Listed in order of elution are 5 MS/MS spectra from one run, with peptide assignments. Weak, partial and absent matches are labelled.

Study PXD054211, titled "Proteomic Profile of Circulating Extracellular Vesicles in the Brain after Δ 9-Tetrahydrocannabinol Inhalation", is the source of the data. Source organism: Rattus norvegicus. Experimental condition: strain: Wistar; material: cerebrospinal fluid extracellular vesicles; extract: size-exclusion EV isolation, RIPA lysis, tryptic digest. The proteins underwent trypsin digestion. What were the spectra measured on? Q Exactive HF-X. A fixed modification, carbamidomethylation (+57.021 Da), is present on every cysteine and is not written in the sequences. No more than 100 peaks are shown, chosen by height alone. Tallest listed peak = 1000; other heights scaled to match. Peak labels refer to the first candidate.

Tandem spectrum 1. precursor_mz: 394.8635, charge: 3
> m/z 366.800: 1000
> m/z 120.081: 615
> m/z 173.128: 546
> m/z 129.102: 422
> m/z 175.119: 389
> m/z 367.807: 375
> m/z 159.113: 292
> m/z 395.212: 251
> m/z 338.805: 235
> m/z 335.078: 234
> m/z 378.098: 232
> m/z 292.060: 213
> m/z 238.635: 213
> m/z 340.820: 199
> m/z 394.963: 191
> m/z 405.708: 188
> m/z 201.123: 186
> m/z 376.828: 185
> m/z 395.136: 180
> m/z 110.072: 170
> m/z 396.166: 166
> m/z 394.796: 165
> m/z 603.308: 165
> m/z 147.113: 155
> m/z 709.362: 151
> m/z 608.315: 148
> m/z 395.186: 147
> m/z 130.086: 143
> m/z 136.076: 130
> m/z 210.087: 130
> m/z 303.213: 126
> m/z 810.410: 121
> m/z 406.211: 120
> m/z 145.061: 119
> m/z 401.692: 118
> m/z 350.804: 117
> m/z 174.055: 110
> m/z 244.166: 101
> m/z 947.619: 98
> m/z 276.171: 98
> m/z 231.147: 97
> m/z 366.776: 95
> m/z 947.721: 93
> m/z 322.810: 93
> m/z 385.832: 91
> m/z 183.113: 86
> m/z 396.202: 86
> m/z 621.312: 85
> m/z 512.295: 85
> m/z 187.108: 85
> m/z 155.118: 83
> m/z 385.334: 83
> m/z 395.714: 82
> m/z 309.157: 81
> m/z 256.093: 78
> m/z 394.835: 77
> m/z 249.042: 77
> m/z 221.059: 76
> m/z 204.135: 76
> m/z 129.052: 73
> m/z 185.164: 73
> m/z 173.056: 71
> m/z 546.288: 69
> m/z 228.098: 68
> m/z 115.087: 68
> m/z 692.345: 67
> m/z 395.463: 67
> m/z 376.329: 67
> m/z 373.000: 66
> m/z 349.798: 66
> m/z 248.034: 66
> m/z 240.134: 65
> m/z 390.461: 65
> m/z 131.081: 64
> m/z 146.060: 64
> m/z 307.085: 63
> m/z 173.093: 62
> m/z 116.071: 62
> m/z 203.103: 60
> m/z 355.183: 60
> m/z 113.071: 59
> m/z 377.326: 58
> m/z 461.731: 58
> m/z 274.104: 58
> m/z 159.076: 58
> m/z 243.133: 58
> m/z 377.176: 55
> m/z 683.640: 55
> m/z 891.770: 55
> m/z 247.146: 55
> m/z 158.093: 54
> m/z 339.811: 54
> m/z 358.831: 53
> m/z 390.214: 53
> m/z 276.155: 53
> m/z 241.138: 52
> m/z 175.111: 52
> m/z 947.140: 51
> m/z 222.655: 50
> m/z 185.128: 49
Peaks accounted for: 175.119 = y1 +R; 303.213 = y2 +K; 247.146 = y3^2 +W(kyn); 608.315 = y4 +D; 709.362 = y5 +T; 355.183 = y5^2; 810.410 = y6 +T; 405.708 = y6^2; 173.056 = b2 +DG; 274.104 = b3 +T; 158.093 = y1-NH3; 238.635 = y3-NH3^2; 256.093 = b3-H2O; 145.061 = a2; 406.211 = y6^2 isotope
Matches:
#1 DGTVTTDW(kyn)KR: 90%
Modifications: oxidation to kynurenine on W8
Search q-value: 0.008
Protein: von Willebrand factor (Vwf, F1M957)

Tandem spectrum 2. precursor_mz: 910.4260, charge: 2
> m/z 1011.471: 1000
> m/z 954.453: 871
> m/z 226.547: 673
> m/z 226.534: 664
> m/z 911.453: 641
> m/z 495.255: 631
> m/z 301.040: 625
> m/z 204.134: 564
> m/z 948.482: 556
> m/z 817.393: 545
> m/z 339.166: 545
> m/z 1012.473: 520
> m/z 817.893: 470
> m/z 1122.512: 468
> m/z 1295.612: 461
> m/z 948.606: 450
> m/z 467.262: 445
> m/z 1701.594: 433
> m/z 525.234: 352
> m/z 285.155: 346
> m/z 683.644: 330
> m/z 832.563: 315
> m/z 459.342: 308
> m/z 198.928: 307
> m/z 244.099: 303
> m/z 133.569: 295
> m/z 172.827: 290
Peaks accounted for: 204.134 = y2 +GK; 954.453 = y10; 1011.471 = y11 +G; 1295.612 = y14 +GVQ; 817.393 = y18^2; 525.234 = b6; 1122.512 = y12-NH3; 285.155 = int GVQ; 339.166 = int P(ox)GPA; 495.255 = int P(ox)GPAGV; 817.893 = y18^2 isotope; 1012.473 = y11 isotope
Matches:
#1 GEP(ox)GPAGVQGPP(ox)GPAGEEGK: 35%

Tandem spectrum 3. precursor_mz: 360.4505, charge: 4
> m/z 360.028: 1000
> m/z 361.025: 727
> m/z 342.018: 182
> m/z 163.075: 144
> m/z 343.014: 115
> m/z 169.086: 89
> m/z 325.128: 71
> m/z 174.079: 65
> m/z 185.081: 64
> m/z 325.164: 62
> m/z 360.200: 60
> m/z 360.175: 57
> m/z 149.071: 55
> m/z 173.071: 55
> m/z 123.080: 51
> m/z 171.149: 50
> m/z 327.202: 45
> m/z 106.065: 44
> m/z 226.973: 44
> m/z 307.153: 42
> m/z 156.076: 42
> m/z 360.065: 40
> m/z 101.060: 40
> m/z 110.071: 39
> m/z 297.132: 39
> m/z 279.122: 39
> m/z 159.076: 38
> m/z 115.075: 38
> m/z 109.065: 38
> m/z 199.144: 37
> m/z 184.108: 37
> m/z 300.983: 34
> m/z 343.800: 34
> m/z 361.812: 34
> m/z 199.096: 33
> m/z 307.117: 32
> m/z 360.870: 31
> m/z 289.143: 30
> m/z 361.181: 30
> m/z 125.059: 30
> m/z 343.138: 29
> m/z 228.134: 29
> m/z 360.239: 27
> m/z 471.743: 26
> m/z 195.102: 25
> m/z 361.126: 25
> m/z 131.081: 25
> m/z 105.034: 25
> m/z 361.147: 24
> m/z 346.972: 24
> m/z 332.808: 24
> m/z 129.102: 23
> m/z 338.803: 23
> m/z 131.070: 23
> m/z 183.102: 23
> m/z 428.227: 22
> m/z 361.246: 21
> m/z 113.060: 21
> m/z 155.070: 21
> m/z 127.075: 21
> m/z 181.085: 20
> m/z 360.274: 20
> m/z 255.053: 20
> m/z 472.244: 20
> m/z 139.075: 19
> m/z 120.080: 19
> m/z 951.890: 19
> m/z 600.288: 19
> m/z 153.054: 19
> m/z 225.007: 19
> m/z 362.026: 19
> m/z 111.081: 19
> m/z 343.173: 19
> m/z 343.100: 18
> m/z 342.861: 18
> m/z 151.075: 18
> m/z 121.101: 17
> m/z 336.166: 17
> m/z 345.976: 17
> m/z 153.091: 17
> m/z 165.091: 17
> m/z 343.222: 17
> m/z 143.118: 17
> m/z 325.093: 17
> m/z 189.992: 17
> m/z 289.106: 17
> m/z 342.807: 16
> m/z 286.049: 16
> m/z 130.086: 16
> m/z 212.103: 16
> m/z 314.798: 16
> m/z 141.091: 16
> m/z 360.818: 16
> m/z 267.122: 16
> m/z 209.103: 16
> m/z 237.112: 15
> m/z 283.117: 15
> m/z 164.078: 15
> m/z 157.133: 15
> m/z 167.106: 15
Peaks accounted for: 156.076 = y1 +H; 600.288 = y4 +H(ox)KY; 336.166 = y5^2 +A; 428.227 = y7^2 +AL; 471.743 = y8^2 +S; 199.144 = b2 +VV; 327.202 = b4 +AG; 171.149 = a2; 110.071 = imm(H); 472.244 = y8^2 isotope
Matches:
#1 VVAGVASALAH(ox)KYH: 20%
#2 VVAGVASALAHKYH(ox): 15%
These differ only in where the modification sits.

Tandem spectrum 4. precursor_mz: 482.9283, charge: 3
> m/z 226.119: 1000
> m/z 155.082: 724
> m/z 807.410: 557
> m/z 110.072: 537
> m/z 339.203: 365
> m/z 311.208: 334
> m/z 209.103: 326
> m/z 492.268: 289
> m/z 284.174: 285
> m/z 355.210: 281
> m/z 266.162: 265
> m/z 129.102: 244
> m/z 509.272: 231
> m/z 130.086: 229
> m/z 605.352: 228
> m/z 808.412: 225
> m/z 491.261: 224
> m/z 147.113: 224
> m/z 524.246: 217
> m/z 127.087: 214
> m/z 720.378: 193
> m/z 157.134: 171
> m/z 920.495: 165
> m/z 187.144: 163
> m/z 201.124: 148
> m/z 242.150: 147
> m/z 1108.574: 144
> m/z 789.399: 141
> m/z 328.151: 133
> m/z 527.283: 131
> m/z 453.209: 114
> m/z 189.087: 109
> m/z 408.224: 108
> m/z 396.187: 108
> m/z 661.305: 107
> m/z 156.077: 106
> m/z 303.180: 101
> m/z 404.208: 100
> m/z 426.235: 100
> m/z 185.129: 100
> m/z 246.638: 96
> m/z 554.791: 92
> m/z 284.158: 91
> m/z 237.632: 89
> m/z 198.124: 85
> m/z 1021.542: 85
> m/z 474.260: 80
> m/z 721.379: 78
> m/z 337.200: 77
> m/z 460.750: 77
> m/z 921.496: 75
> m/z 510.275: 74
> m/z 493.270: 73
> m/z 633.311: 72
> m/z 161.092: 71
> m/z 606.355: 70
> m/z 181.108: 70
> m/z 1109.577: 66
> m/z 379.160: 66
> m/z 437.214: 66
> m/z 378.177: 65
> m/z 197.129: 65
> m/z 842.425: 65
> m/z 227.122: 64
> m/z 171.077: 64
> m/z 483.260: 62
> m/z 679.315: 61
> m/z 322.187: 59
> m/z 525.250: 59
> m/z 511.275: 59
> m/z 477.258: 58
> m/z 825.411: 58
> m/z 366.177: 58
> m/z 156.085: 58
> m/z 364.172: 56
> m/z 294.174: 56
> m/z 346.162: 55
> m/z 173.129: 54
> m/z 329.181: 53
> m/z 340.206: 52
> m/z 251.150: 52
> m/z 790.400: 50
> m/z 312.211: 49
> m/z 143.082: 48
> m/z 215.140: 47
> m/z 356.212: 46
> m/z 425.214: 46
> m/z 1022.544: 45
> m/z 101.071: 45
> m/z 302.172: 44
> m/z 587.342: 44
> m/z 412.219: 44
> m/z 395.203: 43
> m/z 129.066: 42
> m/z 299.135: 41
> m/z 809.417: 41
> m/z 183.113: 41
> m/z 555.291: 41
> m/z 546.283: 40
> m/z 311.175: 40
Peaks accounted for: 147.113 = y1 +K; 284.174 = y2 +H; 355.210 = y3 +A; 492.268 = y4 +H; 246.638 = y4^2; 605.352 = y5 +L; 303.180 = y5^2; 720.378 = y6 +D; 807.410 = y7 +S; 404.208 = y7^2; 920.495 = y8 +L; 460.750 = y8^2; 1021.542 = y9 +T; 1108.574 = y10 +S; 554.791 = y10^2; 155.082 = b2 +PG; 226.119 = b3 +A; 339.203 = b4 +L; 426.235 = b5 +S; 527.283 = b6 +T; 842.425 = b9 +LSD; 129.102 = y1-H2O; 130.086 = y1-NH3; 266.162 = y2-H2O; 337.200 = y3-H2O; 474.260 = y4-H2O; 789.399 = y7-H2O; 395.203 = y7-H2O^2; 546.283 = y10-NH3^2; 408.224 = b5-H2O; 509.272 = b6-H2O; 127.087 = a2; 198.124 = a3; 311.208 = a4; 477.258 = p-NH3^3; 101.071 = int GA-CO; 129.066 = int GA; 157.134 = int AL-CO; 161.092 = int ST-CO; 171.077 = int ST-H2O; 173.129 = int LS-CO; 181.108 = int HA-CO; 183.113 = int LS-H2O; 185.129 = int AL; 187.144 = int TL-CO; 189.087 = int ST; 197.129 = int TL-H2O; 201.124 = int LS; 209.103 = int HA; 215.140 = int TL; 242.150 = int GAL; 251.150 = int LH; 284.158 = int LST-H2O; 302.172 = int LST; 322.187 = int LHA; 329.181 = int GALS; 346.162 = int HAH; 366.177 = int DLH; 437.214 = int DLHA; 453.209 = int SDLH; 110.072 = imm(H); 156.085 = b2 isotope; 227.122 = b3 isotope; 312.211 = a4 isotope; 340.206 = b4 isotope; 356.212 = y3 isotope; 493.270 = y4 isotope; 510.275 = b6-H2O isotope; 555.291 = y10^2 isotope; 606.355 = y5 isotope; 721.379 = y6 isotope; 790.400 = y7-H2O isotope; 808.412 = y7 isotope; 809.417 = y7 2nd isotope; 921.496 = y8 isotope; 1022.544 = y9 isotope; 1109.577 = y10 isotope
Matches:
#1 PGALSTLSDLHAHK: 99%
Modifications: none
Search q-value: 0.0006
Cleavage: one end was not made by the enzyme

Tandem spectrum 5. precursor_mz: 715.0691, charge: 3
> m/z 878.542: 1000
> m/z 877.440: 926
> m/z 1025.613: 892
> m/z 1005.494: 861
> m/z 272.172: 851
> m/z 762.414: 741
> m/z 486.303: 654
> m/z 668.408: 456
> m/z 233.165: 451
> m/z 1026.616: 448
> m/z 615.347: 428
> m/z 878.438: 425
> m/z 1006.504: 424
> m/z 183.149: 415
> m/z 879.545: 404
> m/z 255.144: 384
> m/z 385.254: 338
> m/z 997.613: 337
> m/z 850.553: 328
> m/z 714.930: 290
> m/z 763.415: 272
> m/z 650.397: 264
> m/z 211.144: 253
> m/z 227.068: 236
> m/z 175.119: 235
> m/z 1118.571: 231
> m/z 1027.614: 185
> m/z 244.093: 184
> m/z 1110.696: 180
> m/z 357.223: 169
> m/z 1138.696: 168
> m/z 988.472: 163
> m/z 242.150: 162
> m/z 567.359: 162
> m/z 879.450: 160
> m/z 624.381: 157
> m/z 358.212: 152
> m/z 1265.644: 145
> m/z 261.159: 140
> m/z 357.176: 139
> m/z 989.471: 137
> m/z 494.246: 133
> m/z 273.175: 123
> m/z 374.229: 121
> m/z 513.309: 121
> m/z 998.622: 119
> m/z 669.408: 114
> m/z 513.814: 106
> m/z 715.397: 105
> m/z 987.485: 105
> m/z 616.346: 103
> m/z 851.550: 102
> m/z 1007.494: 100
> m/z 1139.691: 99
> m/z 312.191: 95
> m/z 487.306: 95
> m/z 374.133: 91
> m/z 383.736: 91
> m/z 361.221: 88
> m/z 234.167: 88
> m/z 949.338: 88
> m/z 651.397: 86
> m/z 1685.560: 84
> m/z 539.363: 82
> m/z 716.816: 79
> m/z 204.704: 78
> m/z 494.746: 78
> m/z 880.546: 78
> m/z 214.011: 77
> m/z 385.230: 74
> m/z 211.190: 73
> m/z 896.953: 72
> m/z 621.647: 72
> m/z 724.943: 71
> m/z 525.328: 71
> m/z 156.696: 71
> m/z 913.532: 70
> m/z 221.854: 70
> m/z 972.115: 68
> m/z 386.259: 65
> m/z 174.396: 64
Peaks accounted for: 175.119 = y1 +R; 272.172 = y2 +P; 385.254 = y3 +L; 486.303 = y4 +T; 615.347 = y5 +E; 762.414 = y6 +F; 877.440 = y7 +D; 1005.494 = y8 +Q; 1118.571 = y9 +I; 1265.644 = y10 +F; 357.223 = b3 +ISR; 567.359 = b5 +PI; 668.408 = b6 +T; 878.542 = b8 +PI; 1025.613 = b9 +F; 513.309 = b9^2; 1138.696 = b10 +I; 255.144 = y2-NH3; 987.485 = y8-H2O; 988.472 = y8-NH3; 494.246 = y8-H2O^2; 650.397 = b6-H2O; 374.229 = b7-H2O^2; 539.363 = a5; 850.553 = a8; 997.613 = a9; 1110.696 = a10; 183.149 = int PI-CO; 211.144 = int PI; 233.165 = int IF-CO; 242.150 = int IQ; 244.093 = int QD; 261.159 = int IF; 312.191 = int PIT; 357.176 = int IQD; 358.212 = int PIF; 234.167 = int IF-CO isotope; 273.175 = y2 isotope; 386.259 = y3 isotope; 487.306 = y4 isotope; 494.746 = y8-H2O^2 isotope; 513.814 = b9^2 isotope; 616.346 = y5 isotope; 651.397 = b6-H2O isotope; 669.408 = b6 isotope; 763.415 = y6 isotope; 851.550 = a8 isotope; 878.438 = y7 isotope; 879.545 = b8 isotope; 880.546 = b8 2nd isotope; 989.471 = y8-NH3 isotope; 998.622 = a9 isotope; 1006.504 = y8 isotope; 1026.616 = b9 isotope; 1027.614 = b9 2nd isotope; 1139.691 = b10 isotope
Matches:
#1 ISRPITPIFIQDFETLPR: 75%